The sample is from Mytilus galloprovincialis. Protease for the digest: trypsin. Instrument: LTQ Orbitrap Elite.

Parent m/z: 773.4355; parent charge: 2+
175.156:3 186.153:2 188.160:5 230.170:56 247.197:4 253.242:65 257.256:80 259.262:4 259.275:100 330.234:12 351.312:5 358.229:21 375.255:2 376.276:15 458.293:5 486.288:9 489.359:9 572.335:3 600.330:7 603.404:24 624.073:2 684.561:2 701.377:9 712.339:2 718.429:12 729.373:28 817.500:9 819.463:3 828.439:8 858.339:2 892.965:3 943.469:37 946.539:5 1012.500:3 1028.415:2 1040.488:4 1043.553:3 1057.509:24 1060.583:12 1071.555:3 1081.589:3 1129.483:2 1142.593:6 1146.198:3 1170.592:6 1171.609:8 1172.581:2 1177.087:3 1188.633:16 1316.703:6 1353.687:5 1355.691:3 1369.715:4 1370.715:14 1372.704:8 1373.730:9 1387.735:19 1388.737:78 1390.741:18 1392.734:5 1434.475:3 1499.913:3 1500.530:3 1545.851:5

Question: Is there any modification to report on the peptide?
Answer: Yes, the peptide is modified: a TMT 6/10/11-plex tag on the N-terminus and a TMT 6/10/11-plex tag on K9.

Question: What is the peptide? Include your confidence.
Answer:
#1 (tmt)-QQNEVDNLK(tmt) - 99%

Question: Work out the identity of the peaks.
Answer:
m/z 376.276: y1
m/z 489.359: y2
m/z 603.404: y3
m/z 718.429: y4
m/z 817.500: y5
m/z 946.539: y6
m/z 1060.583: y7
m/z 1188.633: y8
m/z 358.229: b1
m/z 486.288: b2
m/z 600.330: b3
m/z 729.373: b4
m/z 828.439: b5
m/z 943.469: b6
m/z 1057.509: b7
m/z 1170.592: b8
m/z 1043.553: y7-17
m/z 1171.609: y8-17
m/z 712.339: b4-17
m/z 1040.488: b7-17
m/z 330.234: a1
m/z 458.293: a2
m/z 572.335: a3
m/z 701.377: a4
m/z 1142.593: a8
m/z 230.170: cleaved tag

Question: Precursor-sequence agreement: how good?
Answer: theoretical_mz=773.4355; error=0.0 ppm.